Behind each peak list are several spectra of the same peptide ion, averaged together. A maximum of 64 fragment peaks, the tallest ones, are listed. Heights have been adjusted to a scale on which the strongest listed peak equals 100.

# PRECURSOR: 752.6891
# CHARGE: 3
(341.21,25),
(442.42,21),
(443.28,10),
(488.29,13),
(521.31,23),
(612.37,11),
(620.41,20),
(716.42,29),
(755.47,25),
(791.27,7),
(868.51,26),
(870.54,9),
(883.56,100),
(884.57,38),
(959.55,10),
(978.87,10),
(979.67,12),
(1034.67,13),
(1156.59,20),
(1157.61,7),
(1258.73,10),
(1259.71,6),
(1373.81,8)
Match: AVEDENPQDFIDPNTPNGRK
Posterior probability: 0.90
Modifications: none; Calculated monoisotopic mass: 2255.0455 Da; Share of listed intensity explained: 43%; Bond coverage: 2 of 19; Residues the ladder does not order: A1-E3, D4-P7, Q8-K20
Fragment matches: 978.87 y17++, 755.47 b7, 791.27 y14-H2O++, 1034.67 y18-H2O++, 442.42 y8++ or b8++, 883.56 y8 or b8, 1258.73 b11 or y11, 1373.81 y12 or b12

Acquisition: Sample species: Zea mays. Fragmentation was carried out by HCD. The fragment scans are low resolution (about ±0.5 m/z).